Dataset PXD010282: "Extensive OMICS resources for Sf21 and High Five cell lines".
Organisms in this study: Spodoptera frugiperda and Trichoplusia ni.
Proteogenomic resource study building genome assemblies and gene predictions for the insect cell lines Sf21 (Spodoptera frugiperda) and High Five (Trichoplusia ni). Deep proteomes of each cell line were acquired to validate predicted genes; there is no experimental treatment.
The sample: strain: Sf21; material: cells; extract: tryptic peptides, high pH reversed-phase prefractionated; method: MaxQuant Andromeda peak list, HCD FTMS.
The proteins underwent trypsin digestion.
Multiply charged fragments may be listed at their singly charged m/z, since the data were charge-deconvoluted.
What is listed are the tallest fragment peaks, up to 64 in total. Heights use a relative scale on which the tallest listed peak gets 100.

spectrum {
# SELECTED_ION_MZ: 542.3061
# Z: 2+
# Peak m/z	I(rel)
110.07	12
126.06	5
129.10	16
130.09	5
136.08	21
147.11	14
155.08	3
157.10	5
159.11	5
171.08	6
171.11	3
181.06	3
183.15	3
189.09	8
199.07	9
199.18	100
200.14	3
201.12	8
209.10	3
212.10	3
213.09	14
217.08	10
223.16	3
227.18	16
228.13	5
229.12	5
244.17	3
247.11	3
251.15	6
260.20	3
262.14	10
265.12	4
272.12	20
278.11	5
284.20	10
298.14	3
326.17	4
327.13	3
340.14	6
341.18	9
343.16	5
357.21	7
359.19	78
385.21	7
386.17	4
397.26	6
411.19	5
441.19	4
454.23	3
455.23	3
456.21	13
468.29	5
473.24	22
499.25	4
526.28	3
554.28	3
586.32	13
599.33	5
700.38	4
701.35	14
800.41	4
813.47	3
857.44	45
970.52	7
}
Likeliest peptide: IIGVDINPDK [99%]
Calculated monoisotopic mass: 1082.5972 Da | Mass error: +0.4 ppm | Bond coverage: 9 of 9 | Neutral mass: 1082.598 Da | Order not fixed by the main ion series: none
Explained peaks:
mz,ion
129.10,y1-H2O
130.09,y1-NH3
147.11,y1
157.10,int(GV)
171.11,int(IG)
199.18,a2
200.14,int(IN-CO)
201.12,int(DI-CO)
212.10,int(NP)
213.09,int(PD)
227.18,b2
228.13,int(IN)
229.12,int(DI)
262.14,y2
272.12,int(GVD)
284.20,b3
327.13,int(NPD)
341.18,y3-H2O
343.16,int(DIN)
359.19,y3
385.21,int(IGVD)
455.23,y4-H2O
456.21,y4-NH3
473.24,y4
586.32,y5
701.35,y6
800.41,y7
857.44,y8
970.52,y9